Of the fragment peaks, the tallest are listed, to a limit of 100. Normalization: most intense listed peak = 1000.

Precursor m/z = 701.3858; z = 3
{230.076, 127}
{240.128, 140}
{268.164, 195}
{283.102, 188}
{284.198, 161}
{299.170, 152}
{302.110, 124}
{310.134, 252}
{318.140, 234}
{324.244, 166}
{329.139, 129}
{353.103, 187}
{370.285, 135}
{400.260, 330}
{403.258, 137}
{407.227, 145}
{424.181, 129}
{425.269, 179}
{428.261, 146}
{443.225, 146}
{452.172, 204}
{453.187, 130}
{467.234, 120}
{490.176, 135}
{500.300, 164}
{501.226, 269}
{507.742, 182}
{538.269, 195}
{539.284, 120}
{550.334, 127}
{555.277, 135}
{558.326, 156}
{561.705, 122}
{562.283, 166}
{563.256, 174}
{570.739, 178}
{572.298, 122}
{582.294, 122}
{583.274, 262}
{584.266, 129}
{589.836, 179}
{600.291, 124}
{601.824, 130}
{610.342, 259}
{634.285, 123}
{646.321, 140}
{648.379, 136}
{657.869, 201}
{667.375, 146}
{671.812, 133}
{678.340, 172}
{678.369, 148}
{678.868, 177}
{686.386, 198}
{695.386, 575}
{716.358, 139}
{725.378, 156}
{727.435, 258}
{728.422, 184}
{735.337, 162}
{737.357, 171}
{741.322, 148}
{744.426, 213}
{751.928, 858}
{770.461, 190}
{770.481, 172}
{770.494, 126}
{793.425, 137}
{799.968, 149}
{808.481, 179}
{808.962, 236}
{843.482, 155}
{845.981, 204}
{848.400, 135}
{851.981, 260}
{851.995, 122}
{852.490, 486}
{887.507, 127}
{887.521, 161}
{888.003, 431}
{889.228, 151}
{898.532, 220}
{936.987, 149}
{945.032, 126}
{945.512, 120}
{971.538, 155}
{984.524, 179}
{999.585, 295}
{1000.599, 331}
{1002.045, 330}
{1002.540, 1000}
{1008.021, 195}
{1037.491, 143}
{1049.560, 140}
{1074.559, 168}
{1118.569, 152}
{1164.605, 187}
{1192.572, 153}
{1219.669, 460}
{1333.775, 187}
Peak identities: 284.198 (internal LIG), 329.139 (b3), 400.260 (y4), 500.300 (y9^2), 572.298 (a6), 582.294 (b6-H2O), 583.274 (b6-NH3), 600.291 (b6), 601.824 (y11-NH3^2), 610.342 (y11^2), 657.869 (y12-H2O^2), 686.386 (y13-H2O^2), 695.386 (y13^2), 751.928 (y14^2), 770.494 (y7), 799.968 (y15-NH3^2), 808.481 (y15^2), 843.482 (y16-NH3^2), 851.995 (y16^2), 887.521 (y17^2), 898.532 (y8), 945.032 (y18^2), 999.585 (y9), 1002.045 (y19^2), 1219.669 (y11)
Possible identities:
  VNN[Deamidated]ASLIGLGYTQTLRPGVK [0.65]
  VN[Deamidated]NASLIGLGYTQTLRPGVK [0.30]
These differ only in where the modification sits.
Neutral mass: 2101.136 Da

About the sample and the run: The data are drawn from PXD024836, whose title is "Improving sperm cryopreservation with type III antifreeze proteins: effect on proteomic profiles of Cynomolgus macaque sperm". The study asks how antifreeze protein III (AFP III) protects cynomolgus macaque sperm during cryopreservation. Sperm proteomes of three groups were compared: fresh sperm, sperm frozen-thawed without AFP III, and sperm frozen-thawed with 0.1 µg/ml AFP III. Experimental condition: organism: Macaca fascicularis; material: sperm. For digestion, trypsin was used. Instrument of acquisition: timsTOF Pro.